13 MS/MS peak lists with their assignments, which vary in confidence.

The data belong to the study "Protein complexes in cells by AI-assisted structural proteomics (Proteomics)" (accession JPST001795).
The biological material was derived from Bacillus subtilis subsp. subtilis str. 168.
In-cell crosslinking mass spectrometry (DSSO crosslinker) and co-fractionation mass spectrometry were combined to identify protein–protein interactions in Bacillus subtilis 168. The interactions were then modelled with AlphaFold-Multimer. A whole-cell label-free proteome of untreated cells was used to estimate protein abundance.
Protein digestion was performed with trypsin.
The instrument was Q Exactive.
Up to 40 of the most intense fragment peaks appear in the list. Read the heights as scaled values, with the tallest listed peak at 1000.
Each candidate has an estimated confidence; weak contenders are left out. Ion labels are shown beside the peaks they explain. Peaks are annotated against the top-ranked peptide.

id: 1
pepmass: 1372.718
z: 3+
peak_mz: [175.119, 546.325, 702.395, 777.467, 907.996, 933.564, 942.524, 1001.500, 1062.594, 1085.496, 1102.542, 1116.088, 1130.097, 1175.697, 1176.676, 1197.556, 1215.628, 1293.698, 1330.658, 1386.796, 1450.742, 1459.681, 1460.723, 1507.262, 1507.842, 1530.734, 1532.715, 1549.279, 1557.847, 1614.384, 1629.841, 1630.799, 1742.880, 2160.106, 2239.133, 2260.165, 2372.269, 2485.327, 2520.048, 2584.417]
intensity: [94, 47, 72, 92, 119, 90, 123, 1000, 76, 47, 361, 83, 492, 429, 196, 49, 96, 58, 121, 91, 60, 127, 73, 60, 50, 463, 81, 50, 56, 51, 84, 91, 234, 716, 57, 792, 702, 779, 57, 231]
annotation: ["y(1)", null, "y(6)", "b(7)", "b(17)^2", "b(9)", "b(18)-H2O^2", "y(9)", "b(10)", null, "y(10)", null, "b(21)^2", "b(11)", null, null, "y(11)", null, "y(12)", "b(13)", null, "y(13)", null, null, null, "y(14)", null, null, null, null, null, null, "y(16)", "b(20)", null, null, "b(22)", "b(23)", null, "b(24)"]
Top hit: RVTGHLLGVEIPNPSMISEEVIIVAEDLTPSDTAQLNR isolated at M+2 [90%]

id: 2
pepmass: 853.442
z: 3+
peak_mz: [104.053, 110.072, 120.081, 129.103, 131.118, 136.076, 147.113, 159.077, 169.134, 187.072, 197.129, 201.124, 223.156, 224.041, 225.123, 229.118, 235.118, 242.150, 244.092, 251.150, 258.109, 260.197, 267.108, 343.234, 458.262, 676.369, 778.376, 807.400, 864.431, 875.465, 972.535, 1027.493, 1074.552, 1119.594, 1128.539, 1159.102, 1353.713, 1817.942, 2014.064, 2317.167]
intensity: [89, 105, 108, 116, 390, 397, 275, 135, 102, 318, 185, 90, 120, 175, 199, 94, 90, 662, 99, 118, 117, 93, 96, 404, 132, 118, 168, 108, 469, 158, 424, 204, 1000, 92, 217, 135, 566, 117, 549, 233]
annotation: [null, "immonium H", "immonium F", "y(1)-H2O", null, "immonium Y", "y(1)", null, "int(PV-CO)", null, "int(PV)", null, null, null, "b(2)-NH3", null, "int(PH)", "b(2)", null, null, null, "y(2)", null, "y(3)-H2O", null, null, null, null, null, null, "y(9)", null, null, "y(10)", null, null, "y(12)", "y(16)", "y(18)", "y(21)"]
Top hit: LQTSDPVSTYLPHFPN(deam)GQTITLK [75%]

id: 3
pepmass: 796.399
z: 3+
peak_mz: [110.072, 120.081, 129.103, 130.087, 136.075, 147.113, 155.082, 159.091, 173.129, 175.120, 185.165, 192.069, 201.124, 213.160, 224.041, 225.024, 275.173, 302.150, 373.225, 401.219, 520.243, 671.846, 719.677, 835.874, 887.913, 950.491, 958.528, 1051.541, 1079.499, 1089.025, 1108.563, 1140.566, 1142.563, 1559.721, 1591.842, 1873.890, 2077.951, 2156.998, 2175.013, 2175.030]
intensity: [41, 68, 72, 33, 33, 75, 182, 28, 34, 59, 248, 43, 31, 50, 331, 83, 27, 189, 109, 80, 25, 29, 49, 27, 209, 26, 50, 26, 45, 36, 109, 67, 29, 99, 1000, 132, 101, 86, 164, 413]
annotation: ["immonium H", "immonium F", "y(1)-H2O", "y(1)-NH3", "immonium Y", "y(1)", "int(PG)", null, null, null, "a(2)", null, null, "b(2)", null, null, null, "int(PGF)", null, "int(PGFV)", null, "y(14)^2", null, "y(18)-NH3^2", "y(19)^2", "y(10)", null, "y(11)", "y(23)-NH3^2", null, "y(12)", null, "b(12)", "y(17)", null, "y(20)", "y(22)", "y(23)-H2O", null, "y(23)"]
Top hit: VIPGFVSQGGCPHGTGTGGPGYTIK [90%]

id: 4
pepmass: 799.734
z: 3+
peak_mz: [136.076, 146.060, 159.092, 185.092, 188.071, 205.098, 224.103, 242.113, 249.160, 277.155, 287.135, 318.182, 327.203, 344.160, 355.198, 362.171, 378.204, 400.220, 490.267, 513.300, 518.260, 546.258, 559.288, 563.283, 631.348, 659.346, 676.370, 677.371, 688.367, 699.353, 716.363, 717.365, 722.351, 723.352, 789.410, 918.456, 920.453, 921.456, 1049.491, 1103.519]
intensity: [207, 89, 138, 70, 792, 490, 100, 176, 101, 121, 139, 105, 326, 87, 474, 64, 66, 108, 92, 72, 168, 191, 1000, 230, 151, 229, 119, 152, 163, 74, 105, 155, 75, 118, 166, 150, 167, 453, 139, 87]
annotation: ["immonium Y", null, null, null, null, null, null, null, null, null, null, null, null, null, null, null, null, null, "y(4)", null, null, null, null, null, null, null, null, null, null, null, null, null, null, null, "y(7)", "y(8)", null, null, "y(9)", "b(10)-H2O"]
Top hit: QTISYNMPSVLLMEGELDISR isolated at M+1 [60%]

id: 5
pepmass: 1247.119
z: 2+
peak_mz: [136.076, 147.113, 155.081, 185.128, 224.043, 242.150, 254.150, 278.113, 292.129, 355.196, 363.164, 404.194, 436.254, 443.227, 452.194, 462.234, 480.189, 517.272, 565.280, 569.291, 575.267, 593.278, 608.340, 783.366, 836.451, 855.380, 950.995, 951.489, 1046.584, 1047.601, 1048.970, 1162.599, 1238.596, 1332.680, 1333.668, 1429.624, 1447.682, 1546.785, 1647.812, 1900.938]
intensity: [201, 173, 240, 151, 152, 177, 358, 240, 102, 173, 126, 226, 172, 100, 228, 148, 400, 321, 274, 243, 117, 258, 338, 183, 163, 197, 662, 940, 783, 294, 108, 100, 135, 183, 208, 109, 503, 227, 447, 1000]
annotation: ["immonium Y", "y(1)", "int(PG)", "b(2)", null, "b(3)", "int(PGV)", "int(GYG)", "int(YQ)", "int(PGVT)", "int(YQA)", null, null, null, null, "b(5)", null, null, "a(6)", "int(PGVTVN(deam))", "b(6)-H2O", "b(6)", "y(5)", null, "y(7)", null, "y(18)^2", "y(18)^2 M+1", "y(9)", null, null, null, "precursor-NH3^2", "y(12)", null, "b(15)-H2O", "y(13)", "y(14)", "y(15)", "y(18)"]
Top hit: AIGYGMPGVTVN(deam)GNDPLEVYQAVK [85%]; AIGYGMPGVTVNGN(deam)DPLEVYQAVK [10%]
Localization is not certain.

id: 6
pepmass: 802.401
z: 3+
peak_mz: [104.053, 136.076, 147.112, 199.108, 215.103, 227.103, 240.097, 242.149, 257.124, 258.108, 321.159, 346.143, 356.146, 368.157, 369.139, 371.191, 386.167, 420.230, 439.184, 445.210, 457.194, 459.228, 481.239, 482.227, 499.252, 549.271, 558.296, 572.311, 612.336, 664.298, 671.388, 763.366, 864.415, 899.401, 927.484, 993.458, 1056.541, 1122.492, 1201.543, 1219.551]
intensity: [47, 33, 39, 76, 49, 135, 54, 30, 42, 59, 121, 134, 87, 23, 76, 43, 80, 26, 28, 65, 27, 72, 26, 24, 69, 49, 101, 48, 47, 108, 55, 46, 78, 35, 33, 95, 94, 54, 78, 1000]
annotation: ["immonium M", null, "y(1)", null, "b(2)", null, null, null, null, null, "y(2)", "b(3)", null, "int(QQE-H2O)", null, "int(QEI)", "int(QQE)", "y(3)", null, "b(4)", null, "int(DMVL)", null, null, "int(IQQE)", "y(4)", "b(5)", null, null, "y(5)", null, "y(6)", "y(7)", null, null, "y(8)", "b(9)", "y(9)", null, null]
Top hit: VDMVLIQQEIP[+15.9949]EETVDEVC[+71.0371]K isolated at M+1 [85%]

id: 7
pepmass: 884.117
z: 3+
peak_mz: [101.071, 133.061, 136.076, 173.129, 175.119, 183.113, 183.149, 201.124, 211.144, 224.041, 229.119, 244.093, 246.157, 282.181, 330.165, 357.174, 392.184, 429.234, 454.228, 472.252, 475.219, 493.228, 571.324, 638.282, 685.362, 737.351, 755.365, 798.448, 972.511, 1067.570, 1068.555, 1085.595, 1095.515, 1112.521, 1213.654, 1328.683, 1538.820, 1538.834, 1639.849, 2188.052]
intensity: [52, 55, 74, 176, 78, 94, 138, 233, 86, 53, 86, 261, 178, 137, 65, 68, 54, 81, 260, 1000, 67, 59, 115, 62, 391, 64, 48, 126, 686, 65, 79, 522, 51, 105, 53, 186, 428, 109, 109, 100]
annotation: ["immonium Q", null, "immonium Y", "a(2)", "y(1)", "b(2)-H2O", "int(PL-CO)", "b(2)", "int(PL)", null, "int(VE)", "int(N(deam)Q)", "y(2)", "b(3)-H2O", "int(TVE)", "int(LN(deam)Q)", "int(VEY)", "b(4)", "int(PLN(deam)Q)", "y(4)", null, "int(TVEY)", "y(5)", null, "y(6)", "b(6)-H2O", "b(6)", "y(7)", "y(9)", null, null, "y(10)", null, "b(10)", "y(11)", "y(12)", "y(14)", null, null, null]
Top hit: VTVEYYGAQTPLN(deam)QLSSINVPEAR [98%]

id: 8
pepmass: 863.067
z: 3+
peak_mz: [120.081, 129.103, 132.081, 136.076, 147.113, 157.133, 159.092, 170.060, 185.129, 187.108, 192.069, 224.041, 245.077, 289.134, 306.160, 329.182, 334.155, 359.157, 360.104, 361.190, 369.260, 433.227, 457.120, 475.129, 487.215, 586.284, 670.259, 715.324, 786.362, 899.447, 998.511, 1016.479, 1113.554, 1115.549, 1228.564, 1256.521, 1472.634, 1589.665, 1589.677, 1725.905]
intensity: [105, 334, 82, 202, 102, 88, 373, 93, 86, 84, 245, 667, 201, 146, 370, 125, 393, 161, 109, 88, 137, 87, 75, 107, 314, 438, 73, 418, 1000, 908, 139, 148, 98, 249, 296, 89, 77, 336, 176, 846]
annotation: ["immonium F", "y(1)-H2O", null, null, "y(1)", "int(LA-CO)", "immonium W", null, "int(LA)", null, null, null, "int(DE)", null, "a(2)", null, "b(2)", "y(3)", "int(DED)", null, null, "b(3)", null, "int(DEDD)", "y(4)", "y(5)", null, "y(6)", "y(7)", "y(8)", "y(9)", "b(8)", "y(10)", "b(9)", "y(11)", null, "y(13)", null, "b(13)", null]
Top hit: WFVKPNDEVDEDDVLAEVQN(-nh3)DK [70%]

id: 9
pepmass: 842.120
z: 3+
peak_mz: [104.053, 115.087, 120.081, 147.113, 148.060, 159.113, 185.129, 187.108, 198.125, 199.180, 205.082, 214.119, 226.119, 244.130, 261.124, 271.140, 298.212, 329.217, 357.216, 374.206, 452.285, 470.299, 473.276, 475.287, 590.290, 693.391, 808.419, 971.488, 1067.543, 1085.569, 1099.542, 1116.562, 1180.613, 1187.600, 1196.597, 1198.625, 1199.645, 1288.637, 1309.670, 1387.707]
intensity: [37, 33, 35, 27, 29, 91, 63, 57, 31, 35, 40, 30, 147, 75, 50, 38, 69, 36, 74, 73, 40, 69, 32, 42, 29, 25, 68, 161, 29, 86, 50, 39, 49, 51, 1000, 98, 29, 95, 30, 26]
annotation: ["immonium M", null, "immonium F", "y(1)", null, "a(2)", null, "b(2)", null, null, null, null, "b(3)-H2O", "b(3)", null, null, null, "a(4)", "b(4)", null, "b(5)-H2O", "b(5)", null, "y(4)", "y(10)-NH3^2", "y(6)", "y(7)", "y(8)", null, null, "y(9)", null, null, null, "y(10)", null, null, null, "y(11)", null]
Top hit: SVGLIIENM(ox)QLLPQYDAFTNLK isolated at M+1 [85%]

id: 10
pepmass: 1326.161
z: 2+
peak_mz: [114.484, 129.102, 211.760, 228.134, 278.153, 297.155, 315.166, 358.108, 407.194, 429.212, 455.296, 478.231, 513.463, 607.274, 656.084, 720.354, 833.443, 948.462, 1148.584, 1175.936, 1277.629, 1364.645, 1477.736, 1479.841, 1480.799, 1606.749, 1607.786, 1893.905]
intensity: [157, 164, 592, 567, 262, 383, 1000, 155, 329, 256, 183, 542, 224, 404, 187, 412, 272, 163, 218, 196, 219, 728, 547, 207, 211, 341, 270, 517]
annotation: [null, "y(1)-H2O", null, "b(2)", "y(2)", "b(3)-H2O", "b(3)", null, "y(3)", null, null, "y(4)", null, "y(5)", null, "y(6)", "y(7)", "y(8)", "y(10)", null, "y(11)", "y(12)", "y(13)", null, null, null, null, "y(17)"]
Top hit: INSLNTNSSLELSESLDILEAEMK isolated at M+1 [98%]

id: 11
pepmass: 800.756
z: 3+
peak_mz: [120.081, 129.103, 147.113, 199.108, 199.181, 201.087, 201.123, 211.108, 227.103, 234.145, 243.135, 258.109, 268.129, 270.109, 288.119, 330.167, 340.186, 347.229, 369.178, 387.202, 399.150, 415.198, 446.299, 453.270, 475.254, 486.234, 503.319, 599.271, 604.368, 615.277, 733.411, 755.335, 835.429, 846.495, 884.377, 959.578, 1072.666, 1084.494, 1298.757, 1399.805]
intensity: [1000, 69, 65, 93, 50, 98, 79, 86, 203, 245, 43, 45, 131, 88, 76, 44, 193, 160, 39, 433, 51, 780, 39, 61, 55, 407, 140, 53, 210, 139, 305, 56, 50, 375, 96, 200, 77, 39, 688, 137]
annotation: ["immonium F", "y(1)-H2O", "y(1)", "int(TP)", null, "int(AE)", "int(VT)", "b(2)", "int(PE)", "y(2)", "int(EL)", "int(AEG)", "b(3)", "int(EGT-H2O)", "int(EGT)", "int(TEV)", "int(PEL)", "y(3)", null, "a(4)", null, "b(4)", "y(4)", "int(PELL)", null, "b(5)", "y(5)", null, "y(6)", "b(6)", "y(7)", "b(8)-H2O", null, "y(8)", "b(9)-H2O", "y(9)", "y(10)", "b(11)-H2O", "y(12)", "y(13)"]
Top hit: LN(-nh3)GFAEGTEVTPELLLETGVISK [70%]

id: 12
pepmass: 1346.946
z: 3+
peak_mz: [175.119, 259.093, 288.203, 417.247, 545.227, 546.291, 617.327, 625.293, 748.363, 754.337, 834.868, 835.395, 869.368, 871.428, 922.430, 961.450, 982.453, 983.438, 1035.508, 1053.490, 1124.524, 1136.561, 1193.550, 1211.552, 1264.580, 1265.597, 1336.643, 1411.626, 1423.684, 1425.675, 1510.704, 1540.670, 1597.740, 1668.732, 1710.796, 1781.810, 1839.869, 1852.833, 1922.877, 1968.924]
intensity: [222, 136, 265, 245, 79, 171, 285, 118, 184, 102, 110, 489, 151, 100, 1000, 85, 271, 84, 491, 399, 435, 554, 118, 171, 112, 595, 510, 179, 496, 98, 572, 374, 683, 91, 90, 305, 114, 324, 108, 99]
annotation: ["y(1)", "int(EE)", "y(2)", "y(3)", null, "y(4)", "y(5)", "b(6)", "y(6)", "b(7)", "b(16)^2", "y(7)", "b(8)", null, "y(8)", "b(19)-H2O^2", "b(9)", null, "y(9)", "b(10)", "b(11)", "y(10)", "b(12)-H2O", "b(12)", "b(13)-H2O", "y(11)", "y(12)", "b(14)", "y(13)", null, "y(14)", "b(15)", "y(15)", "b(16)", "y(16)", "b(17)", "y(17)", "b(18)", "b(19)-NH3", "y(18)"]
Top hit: ESSAHIQ(deam)DIAASAEEQLASMEEISSSAETLSSMAEELR [98%]

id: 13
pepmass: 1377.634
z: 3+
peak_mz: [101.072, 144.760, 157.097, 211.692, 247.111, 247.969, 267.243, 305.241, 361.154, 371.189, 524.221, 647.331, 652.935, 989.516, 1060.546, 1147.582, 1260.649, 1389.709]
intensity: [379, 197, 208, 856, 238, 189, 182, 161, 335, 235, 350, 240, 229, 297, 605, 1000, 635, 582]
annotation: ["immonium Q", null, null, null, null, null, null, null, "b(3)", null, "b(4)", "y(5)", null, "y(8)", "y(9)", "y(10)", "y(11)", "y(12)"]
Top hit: TMQYLYANGDQHVFM(ox)DTSSYEQLELSATQIEEELK isolated at M+3 [55%]